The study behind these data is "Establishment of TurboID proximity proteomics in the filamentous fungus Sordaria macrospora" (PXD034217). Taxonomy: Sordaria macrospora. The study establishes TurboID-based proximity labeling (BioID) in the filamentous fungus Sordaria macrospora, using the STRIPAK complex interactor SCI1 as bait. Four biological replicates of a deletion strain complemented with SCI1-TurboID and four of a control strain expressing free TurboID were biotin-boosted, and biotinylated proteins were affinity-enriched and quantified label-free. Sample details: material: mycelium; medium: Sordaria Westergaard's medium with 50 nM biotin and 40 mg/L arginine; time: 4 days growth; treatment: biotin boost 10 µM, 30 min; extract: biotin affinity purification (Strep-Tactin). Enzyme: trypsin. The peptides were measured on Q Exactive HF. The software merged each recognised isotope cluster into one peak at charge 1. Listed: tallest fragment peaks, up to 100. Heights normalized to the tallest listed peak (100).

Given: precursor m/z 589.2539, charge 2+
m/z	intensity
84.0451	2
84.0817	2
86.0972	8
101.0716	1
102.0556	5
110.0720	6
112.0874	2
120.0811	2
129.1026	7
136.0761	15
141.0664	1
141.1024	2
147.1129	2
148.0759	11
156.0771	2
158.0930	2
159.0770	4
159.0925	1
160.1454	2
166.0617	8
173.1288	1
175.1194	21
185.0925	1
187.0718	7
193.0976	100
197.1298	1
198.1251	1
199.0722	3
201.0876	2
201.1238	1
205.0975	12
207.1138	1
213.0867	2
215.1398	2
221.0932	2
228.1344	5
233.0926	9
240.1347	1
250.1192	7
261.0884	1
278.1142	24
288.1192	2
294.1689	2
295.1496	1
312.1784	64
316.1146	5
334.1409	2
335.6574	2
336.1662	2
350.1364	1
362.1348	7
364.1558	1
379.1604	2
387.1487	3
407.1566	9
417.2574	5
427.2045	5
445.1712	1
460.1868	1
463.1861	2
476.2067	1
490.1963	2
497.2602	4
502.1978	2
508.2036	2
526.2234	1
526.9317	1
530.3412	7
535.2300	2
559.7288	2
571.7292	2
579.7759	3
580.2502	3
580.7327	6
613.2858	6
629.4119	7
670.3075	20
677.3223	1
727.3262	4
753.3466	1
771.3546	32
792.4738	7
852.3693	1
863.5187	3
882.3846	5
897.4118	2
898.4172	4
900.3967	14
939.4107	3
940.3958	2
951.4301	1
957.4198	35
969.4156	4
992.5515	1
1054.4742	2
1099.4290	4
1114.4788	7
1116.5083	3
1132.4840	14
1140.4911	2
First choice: [Carbamidomethyl]-YGETGWDHR (0.80)
Labelled peaks: 175.1194 -> y1 | 312.1784 -> y2 | 427.2045 -> y3 | 613.2858 -> y4 | 670.3075 -> y5 | 335.6574 -> y5(2+) | 771.3546 -> y6 | 900.3967 -> y7 | 957.4198 -> y8 | 221.0932 -> b1 | 278.1142 -> b2 | 407.1566 -> b3 | 508.2036 -> b4 | 502.1978 -> b8(2+) | 158.0930 -> y1-NH3 | 294.1689 -> y2-H2O | 295.1496 -> y2-NH3 | 753.3466 -> y6-H2O | 882.3846 -> y7-H2O | 939.4107 -> y8-H2O | 940.3958 -> y8-NH3 | 490.1963 -> b4-H2O | 193.0976 -> a1 | 250.1192 -> a2 | 379.1604 -> a3 | 580.2502 -> precursor-H2O(2+) | 141.0664 -> int TG-H2O | 159.0770 -> int TG | 187.0718 -> int GE | 288.1192 -> int GET | 460.1868 -> int TGWD | 84.0451 -> imm(E-H2O) | 102.0556 -> imm(E) | 110.0720 -> imm(H) | 112.0874 -> imm(R-NH3) | 136.0761 -> imm(Y) | 159.0925 -> imm(W)